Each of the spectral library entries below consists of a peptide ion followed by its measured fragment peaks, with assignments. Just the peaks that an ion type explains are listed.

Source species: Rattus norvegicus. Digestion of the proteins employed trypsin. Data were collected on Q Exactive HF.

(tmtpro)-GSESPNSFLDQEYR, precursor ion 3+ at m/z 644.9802
120.081 | 370 F immonium
136.076 | 53 Y immonium
158.092 | 42 y1-17
175.119 | 152 y1
184.108 | 45 internal-PN-28
212.103 | 224 internal-PN
281.125 | 120 internal-SPN-18
299.135 | 88 internal-SPN
321.156 | 51 y2-17
338.182 | 215 y2
362.236 | 72 b1
449.268 | 133 b2
467.225 | 63 y3
550.316 | 99 a3
578.256 | 76 y4-17
578.311 | 486 b3
595.284 | 414 y4
637.348 | 190 a4
647.332 | 372 b4-18
665.343 | 1000 b4
693.285 | 45 y5-17
710.311 | 543 y5
823.394 | 628 y6
876.439 | 97 b6
945.460 | 204 b7-18
963.469 | 94 b7
970.463 | 246 y7
1039.482 | 39 y8-18
1057.495 | 301 y8
1154.514 | 88 y9-17
1171.538 | 181 y9
1251.568 | 53 y10-17
1268.589 | 54 y10
P(correct): 99%